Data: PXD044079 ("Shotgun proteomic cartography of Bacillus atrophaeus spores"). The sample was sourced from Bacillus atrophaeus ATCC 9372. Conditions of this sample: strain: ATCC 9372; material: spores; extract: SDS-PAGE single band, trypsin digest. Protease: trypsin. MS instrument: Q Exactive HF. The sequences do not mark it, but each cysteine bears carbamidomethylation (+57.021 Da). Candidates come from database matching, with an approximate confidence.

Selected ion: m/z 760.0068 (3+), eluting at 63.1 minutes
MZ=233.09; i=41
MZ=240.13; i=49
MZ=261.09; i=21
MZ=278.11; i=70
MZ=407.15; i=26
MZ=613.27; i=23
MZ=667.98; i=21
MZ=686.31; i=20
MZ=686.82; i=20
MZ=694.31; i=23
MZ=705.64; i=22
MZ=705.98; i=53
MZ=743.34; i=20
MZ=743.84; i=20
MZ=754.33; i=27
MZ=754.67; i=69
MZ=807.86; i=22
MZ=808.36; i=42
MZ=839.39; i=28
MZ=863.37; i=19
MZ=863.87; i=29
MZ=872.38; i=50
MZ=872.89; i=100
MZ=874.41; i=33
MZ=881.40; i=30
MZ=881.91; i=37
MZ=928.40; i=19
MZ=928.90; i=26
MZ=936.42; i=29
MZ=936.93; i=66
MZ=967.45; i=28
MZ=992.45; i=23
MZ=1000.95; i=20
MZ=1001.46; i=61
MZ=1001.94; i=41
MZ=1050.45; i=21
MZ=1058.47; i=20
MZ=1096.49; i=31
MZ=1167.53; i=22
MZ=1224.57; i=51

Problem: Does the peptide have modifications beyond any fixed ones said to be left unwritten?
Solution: No, there is none to report.

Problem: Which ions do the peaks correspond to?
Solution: 839.39 [y6+], 967.45 [y7+], 1096.49 [y8+], 1167.53 [y9+], 1224.57 [y10+], 686.31 [y11++], 743.34 [y12++], 807.86 [y13++], 872.38 [y14++], 936.42 [y15++], 1000.95 [y16++], 278.11 [b2+], 407.15 [b3+], 863.87 [b14++], 928.40 [b15++], 1001.94 [b16++], 863.37 [y14-H2O++], 992.45 [y16-NH3++], 261.09 [b2-NH3+], 754.33 [prec-NH3+++], 743.84 [y12++ iso1], 754.67 [prec-NH3+++ iso1], 808.36 [y13++ iso1], 872.89 [y14++ iso1], 928.90 [b15++ iso1]

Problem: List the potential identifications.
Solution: {"YNEKEENFGAEQMREFEK": 0.99}

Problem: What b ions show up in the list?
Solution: b2, b3, b14, b15 and b16.